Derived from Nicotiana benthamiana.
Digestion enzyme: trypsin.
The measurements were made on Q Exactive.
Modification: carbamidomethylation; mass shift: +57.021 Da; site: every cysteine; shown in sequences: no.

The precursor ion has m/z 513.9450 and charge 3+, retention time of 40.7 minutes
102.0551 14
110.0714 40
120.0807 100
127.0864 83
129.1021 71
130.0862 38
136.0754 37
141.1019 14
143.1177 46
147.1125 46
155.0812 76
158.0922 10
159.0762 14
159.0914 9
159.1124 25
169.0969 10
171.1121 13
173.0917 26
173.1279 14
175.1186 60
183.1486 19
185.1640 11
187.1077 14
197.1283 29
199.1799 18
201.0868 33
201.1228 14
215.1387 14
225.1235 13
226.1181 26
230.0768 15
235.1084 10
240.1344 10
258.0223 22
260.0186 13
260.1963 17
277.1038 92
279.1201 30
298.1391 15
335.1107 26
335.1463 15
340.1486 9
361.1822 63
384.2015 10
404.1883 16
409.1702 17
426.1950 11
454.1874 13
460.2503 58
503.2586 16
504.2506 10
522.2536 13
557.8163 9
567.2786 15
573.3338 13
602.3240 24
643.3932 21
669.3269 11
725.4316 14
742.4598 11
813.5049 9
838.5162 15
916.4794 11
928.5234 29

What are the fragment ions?
E immonium at 102.0551, H immonium at 110.0714, F immonium at 120.0807, a2 at 127.0864, y1-18 at 129.1021, y1-17 at 130.0862, y1 at 147.1125, b2 at 155.0812, b3 at 226.1181, y2 at 260.1963, PAE internal at 298.1391, VHF internal at 384.2015, b5 at 426.1950, y10^2+ at 557.8163, y5 at 643.3932, y6-17 at 725.4316, y6 at 742.4598, y8 at 928.5234

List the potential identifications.
GPAEASVDAVHFVLK (confidence 99%)

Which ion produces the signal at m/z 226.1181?
m/z 226.1181 = b3; the first 3 residues (GPA), charge 1+.

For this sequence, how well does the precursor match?
The theoretical m/z is 513.9437, which gives an error of +2.5 ppm.